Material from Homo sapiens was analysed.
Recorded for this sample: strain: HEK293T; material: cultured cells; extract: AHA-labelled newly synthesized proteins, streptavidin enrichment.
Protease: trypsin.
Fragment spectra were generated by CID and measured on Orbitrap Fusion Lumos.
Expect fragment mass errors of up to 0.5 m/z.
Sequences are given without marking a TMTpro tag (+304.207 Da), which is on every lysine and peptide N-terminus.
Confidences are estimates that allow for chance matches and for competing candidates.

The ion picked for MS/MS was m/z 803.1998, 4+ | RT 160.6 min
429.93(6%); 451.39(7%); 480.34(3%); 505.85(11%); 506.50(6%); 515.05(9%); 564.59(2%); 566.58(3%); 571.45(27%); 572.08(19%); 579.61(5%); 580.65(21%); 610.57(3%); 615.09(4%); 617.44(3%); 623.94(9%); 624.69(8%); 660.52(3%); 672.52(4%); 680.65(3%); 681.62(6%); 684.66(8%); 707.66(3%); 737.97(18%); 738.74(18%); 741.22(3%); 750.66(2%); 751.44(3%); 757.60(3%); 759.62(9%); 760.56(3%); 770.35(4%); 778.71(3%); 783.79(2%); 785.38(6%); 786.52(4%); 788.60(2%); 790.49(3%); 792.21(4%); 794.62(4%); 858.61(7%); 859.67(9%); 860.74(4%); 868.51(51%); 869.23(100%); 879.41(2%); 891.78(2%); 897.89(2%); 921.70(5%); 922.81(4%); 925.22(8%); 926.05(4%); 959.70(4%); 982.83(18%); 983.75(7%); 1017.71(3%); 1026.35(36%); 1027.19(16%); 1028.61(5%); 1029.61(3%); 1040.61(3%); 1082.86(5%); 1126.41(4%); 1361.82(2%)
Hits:
  LLEVVTSISDIPTGIPVHLELASMTNR (99%)
Chemical formula: C136[13C]7H242N34[15N]2O44S
Precursor error: -0.0 ppm
Explained intensity: 37%
Backbone bonds with an ion: 8 of 26
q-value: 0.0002
Fragment annotation:
m/z 868.51: y16++
m/z 1026.35: y19++
m/z 580.65: b8++
m/z 982.83: y18++
m/z 737.97: b11++
m/z 623.94: b9++
m/z 859.67: y16-H2O++
m/z 759.62: b4
m/z 684.66: y19+++ or y12++
m/z 925.22: y17++
m/z 858.61: b5
m/z 1028.61: b7-H2O
m/z 959.70: b6
m/z 660.52: b3
m/z 1029.61: b7-H2O M+1
m/z 760.56: b4 M+1
m/z 1361.82: b10